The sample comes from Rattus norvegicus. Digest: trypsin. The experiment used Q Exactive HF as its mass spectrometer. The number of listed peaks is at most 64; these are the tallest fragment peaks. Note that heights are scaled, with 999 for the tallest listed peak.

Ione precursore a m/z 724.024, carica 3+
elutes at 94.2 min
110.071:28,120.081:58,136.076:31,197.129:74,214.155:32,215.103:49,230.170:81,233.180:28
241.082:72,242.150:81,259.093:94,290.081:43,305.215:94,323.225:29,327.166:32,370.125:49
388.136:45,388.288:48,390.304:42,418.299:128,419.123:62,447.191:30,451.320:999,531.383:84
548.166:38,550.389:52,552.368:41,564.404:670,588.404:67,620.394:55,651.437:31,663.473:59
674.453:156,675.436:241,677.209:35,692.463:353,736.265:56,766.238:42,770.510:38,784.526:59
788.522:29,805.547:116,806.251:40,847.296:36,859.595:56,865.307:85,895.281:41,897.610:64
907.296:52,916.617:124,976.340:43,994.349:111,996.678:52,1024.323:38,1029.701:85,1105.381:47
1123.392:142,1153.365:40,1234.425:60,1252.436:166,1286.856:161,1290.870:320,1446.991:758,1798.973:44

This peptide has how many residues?
The peptide has 15 residues.

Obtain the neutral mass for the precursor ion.
Take the m/z, subtract 1.00728, multiply what remains by 3, and you get 2169.050 Da.

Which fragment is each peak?
m/z 451.32: y1 +K[+304.2071]
m/z 564.40: y2 +L
m/z 692.46: y3 +Q
m/z 805.55: y4 +L
m/z 215.10: b2 +VD
m/z 447.19: b4 +MT
m/z 736.27: b6 +C[+57.0215]E
m/z 865.31: b7 +E
m/z 994.35: b8 +E
m/z 1123.39: b9 +E
m/z 1252.44: b10 +E
m/z 674.45: y3-H2O
m/z 675.44: y3-NH3
m/z 788.52: y4-NH3
m/z 847.30: b7-H2O
m/z 976.34: b8-H2O
m/z 1105.38: b9-H2O
m/z 1234.43: b10-H2O
m/z 214.16: internal LQ-CO
m/z 241.08: internal EE-H2O
m/z 242.15: internal LQ
m/z 259.09: internal EE
m/z 290.08: internal C[+57.0215]E
m/z 370.13: internal EEE-H2O
m/z 388.14: internal EEE
m/z 419.12: internal C[+57.0215]EE
m/z 548.17: internal C[+57.0215]EEE
m/z 305.22: whole tag

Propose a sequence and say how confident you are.
VDMTC[+57.0215]EEEEELLQLK[+304.2071], 99%

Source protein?
Peptidyl-prolyl cis-trans isomerase FKBP8 (Fkbp8, Q3B7U9), residues 248 to 262.

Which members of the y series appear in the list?
y1, y2, y3 and y4.

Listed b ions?
b2, b4, b6, b7, b8, b9 and b10.